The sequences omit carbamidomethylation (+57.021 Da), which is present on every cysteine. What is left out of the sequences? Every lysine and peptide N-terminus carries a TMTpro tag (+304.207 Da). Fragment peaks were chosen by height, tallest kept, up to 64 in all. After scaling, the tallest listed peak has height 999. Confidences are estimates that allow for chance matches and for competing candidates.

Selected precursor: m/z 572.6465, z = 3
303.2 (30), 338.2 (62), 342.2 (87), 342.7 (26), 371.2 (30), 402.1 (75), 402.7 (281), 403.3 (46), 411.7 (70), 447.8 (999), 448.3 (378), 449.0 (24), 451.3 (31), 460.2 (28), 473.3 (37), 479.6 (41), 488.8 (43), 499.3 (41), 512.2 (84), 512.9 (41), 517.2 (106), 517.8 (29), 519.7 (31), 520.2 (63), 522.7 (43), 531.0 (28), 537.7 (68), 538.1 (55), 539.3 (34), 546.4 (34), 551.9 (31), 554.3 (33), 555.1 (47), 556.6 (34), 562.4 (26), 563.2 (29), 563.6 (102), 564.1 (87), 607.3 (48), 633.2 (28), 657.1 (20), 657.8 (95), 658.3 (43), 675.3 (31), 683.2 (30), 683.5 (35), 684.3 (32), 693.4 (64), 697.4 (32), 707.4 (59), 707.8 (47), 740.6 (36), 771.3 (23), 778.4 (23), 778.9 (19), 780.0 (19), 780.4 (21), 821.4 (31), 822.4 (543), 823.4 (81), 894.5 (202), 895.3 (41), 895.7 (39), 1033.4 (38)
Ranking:
- ESATEPGGPLAVQR	0.99
Molecular formula: C67[13C]7H123N19[15N]2O25; Calculated mass: 1714.9175 Da; Bonds covered: 7 of 13; Protein match: non-specific serine/threonine protein kinase (KY5_4865, A0A291QEK8); Position in protein: 442-455; Organism: Streptomyces formicae; Observed mass: 1714.918 Da; Residues the ladder does not order: E1-T4, P6-G7, P9-L10, Q13-R14
What each peak is:
  303.2 y2
  342.2 y6^2
  447.8 y9^2
  473.3 y4
  488.8 b7^2
  512.2 y10^2
  517.2 b8^2
  657.8 b11^2
  683.5 y6
  693.4 b4
  707.4 b12^2
  822.4 b5
  823.4 b5 13C
  894.5 y9
  895.3 y9 13C

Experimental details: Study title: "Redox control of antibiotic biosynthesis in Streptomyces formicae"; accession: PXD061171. organism=Streptomyces formicae. Experimental condition: material: whole-cell biomass; medium: SFM agar; time: 5 days growth. Protease used: trypsin. Data were collected with CID fragmentation on Orbitrap Eclipse. Fragment masses are of low resolution, good to about 0.5 m/z.